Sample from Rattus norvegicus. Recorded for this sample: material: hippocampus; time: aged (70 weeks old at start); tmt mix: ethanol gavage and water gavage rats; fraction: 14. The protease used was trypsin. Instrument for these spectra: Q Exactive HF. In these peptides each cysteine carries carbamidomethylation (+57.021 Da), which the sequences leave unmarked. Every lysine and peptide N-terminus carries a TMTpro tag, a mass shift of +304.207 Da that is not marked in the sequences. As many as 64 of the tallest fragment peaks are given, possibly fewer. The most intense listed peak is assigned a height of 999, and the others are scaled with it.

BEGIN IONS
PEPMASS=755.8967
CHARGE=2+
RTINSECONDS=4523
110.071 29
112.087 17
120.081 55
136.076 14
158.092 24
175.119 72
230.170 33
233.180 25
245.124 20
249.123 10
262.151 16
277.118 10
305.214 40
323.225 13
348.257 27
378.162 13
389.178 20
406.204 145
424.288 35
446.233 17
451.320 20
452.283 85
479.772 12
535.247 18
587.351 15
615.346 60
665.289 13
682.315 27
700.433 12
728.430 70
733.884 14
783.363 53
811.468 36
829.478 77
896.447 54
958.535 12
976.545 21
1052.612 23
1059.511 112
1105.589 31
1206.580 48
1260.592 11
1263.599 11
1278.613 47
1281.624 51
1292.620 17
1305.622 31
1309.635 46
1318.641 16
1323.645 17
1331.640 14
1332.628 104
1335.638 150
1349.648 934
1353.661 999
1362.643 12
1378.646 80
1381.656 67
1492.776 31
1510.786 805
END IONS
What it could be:
#1 FYLTFEGSSR | 0.99
Mass error: +0.0 ppm | Share of listed intensity explained: 40% | Bonds covered: 8 of 9 | Source protein: SH3-containing GRB2-like protein 3-interacting protein 1 (Sgip1, P0DJJ3) | Location: 537-546 | Precursor neutral mass: 1509.779 Da | Order taken from the database: G7-S8
Fragment ions: 175.12 [y1] | 262.15 [y2] | 406.20 [y4] | 535.25 [y5] | 682.32 [y6] | 783.36 [y7] | 896.45 [y8] | 1059.51 [y9] | 452.28 [b1] | 615.35 [b2] | 728.43 [b3] | 829.48 [b4] | 976.55 [b5] | 1105.59 [b6] | 158.09 [y1-NH3] | 245.12 [y2-NH3] | 389.18 [y4-NH3] | 665.29 [y6-NH3] | 811.47 [b4-H2O] | 958.54 [b5-H2O] | 424.29 [a1] | 587.35 [a2] | 700.43 [a3] | 1510.79 [prec] | 112.09 [imm R-NH3] | 120.08 [imm F] | 136.08 [imm Y] | 305.21 [intact tag]